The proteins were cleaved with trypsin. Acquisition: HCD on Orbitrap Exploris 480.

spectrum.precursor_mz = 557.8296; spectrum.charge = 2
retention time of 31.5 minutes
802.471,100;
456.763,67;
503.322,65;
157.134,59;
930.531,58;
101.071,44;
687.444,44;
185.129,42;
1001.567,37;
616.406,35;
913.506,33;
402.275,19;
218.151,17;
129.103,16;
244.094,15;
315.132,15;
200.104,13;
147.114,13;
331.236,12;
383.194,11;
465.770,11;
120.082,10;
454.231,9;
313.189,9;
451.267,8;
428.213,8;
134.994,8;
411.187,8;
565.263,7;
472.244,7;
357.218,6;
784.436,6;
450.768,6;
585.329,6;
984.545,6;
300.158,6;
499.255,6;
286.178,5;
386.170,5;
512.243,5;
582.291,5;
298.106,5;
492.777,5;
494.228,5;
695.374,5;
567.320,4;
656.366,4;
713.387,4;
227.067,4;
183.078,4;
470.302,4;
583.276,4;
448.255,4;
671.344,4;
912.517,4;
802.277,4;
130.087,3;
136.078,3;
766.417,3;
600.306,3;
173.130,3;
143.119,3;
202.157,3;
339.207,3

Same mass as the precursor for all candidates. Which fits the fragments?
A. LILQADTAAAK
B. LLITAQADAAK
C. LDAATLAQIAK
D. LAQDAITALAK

D.

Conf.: near certain, 99%
Peak labels: Q immonium at 101.07, y1-H2O at 129.10, y1-NH3 at 130.09, y1 at 147.11, a2 at 157.13, b2 at 185.13, internal AQ at 200.10, y2 at 218.15, internal QD at 244.09, internal AIT at 286.18, internal DAI at 300.16, b3 at 313.19, internal AQD at 315.13, y3 at 331.24, internal AITA at 357.22, internal AQDA at 386.17, y4 at 402.28, b4-NH3 at 411.19, b4 at 428.21, y9-H2O(2+) at 456.76, y9(2+) at 465.77, y10-NH3(2+) at 492.78, b5 at 499.26, y5 at 503.32, y6 at 616.41, y7 at 687.44, b7-H2O at 695.37, b7 at 713.39, b8-H2O at 766.42, y8 at 802.47, y9-H2O at 912.52, y9-NH3 at 913.51, y9 at 930.53, y10-NH3 at 984.55, y10 at 1001.57